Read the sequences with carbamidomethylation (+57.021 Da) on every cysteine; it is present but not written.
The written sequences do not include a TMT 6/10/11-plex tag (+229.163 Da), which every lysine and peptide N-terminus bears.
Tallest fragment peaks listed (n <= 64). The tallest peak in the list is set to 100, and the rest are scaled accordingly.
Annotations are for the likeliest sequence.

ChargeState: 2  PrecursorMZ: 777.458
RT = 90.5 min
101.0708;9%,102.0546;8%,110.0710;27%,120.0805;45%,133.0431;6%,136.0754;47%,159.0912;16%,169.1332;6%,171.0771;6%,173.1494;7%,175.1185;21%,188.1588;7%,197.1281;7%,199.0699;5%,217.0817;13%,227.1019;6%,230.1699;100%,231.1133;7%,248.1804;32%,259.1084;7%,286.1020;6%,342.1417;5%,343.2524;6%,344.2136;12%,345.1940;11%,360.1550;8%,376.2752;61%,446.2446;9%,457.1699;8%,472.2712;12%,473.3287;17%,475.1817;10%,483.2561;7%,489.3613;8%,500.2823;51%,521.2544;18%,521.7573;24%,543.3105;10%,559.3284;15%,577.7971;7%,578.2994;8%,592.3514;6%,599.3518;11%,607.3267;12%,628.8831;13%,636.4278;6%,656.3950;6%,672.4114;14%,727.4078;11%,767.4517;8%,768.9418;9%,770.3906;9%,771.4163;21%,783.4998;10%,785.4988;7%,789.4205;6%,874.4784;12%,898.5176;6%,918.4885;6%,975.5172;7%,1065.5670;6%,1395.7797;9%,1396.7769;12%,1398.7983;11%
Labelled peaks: {"y(1)": 376.2752, "y(2)": 489.3613, "y(3)": 636.4278, "y(4)": 783.4998, "y(5)": 898.5176, "b(1)": 344.2136, "b(2)": 472.2712, "b(3)": 543.3105, "b(4)": 656.3950, "b(5)": 771.4163, "b(6)": 918.4885, "b(7)": 1065.5670, "prec-17(2+)": 768.9418, "imm Q": 101.0708, "imm F": 120.0805, "cleaved tag": 230.1699}
Sequence: NQALDFFIK
Match confidence: 0.99
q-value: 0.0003 | Protein: Apolipoprotein B (APOB, E1BNR0) | Position in protein: 3204-3212 | Observed mass: 1552.901 Da | Order taken from the database: none

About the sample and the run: The specimen is from Bos taurus. The study asked whether the serum proteome of dairy cows reveals biomarkers of retained placenta. Serum collected 12-24 h after calving from 9 cows with retained placenta and 6 with physiologic puerperium was compared by TMT-labelled LC-MS/MS, with each run holding five samples plus a pooled internal standard. The proteins underwent trypsin digestion. The spectra were recorded on Q Exactive.